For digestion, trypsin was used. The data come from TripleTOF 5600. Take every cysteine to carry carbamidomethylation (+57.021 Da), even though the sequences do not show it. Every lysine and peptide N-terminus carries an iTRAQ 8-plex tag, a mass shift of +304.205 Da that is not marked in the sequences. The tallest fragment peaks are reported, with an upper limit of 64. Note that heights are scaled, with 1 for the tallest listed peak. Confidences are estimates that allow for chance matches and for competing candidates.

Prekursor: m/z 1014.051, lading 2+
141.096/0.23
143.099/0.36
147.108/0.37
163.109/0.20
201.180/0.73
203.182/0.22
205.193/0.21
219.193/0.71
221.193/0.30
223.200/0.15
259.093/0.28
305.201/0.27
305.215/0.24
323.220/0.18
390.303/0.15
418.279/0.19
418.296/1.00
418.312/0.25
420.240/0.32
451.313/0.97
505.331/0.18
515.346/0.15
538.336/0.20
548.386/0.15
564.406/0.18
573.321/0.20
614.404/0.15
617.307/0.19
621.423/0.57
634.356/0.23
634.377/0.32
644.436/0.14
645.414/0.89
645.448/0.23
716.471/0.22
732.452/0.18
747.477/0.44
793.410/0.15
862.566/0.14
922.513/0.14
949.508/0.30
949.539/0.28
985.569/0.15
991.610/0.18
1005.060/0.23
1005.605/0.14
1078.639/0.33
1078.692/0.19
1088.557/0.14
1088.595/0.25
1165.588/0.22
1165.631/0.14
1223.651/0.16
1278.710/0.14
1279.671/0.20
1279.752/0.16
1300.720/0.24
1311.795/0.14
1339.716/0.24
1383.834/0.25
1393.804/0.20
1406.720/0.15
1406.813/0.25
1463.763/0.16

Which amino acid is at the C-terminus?
Residue: lysine (K).

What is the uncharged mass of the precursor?
That works out to 2026.087 Da: (m/z − 1.00728) × 2.

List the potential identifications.
LSELSDSELQGLK [very strong]

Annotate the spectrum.
a1: 390.303
b1: 418.296
y1: 451.313
b2: 505.331
y2: 564.406
y3: 621.423
b3: 634.377
y4-NH3: 732.452
y5: 862.566
b6: 949.508
y6: 991.610
parent-H2O²⁺: 1005.060
y7: 1078.639
b8: 1165.588
y10: 1393.804
b10: 1406.720
b11: 1463.763

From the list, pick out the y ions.
y1, y2, y3, y5, y6, y7 and y10.

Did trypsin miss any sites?
Zero.